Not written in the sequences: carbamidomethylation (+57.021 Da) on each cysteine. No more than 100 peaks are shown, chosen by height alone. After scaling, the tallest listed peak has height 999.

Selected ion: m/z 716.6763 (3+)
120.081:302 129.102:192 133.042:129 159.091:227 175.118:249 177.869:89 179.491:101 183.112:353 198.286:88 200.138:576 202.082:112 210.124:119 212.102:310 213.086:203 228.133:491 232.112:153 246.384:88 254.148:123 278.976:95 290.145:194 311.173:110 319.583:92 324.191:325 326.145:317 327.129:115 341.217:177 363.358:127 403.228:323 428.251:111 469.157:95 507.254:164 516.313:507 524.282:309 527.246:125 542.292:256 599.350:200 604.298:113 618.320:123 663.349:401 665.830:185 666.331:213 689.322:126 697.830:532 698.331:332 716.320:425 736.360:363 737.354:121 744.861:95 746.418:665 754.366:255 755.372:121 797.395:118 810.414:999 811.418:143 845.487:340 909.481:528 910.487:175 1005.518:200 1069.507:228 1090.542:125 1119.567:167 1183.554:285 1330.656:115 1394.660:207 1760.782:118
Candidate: QVLSNPDPNNCVFM[+15.9949]LIDR, probability 99%
Matched intensity: 77%; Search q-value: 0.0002; Precursor neutral mass: 2147.007 Da; Order taken from the database: Q1-V2, P6-D7, P8-N9
Peak annotations:
| m/z | ion |
|---|---|
| 810.41 | y6 |
| 746.42 | y6-CH4SO |
| 200.14 | a2 |
| 697.83 | y11++ |
| 909.48 | y7 |
| 516.31 | y4 |
| 228.13 | b2 |
| 663.35 | y5 |
| 736.36 | b7-H2O |
| 845.49 | y7-CH4SO |
| 698.33 | y11++ 13C |
| 324.19 | b3-NH3 |
| 403.23 | y3 |
| 326.15 | internal PNN |
| 212.10 | internal NP |
| 524.28 | b5-H2O |
| 120.08 | imm. F |
| 1183.55 | y9 |
| 542.29 | b5 |
| 754.37 | b7 |
| 175.12 | y1 |
| 1069.51 | y8 |
| 666.33 | y11-CH4SO++ 13C |
| 1394.66 | y11 |
| 213.09 | internal PD |
| 1005.52 | y8-CH4SO |
| 599.35 | y5-CH4SO |
| 290.15 | y2 |
| 665.83 | y11-CH4SO++ |
| 341.22 | b3 |
| 910.49 | y7 13C |
| 811.42 | y6 13C |
| 133.04 | imm. C(cam) |
| 689.32 | y11-NH3++ |
| 737.35 | b7-NH3 |
| 755.37 | b7 13C |
| 210.12 | b2-H2O |
| 1330.66 | y11-CH4SO |
| 327.13 | internal NPD |
| 202.08 | internal SN |
| 428.25 | b4 |

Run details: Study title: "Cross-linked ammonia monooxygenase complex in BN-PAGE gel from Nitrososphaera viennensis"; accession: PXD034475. Origin (species): Nitrososphaera viennensis EN76. Sample conditions: strain: EN76; material: membrane protein complex (ammonia monooxygenase band); treatment: DSSO cross-linking; medium: freshwater medium with ammonium chloride and pyruvate, continuous culture; extract: DDM membrane extract, BN-PAGE band 7. The enzyme used for digestion was trypsin. Run on Q Exactive HF, fragmented with HCD.